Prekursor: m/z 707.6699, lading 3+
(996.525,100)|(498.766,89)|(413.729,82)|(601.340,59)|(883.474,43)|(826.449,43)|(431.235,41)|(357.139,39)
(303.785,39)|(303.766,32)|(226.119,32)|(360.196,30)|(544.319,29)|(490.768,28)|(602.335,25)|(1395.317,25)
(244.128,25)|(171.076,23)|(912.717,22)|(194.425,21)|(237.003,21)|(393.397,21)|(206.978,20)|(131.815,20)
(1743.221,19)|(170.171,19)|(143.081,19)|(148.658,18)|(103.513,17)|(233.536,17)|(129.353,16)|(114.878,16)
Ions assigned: P[+15.9949]G-CO internal 143.081, P[+15.9949]G internal 171.076, PQ internal 226.119, P[+15.9949]GAD internal 357.139, y3 360.196, y8++ 413.729, y4 431.235, y10++ 498.766, y5 544.319, y6 601.340, y8 826.449, y9 883.474, y10 996.525
Best hit: GSP[+15.9949]GADGPAGAP[+15.9949]GTP[+15.9949]GPQGIAGQR (confidence 0.35)
Observed mass: 2119.988 Da

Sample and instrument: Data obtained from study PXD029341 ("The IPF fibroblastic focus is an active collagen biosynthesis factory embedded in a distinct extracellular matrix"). Origin (species): Homo sapiens. Sample details: material: lung tissue, laser capture microdissected; clinical group: idiopathic pulmonary fibrosis. Peptides were generated by digestion with trypsin. MS/MS on Q Exactive HF, fragmentation by HCD.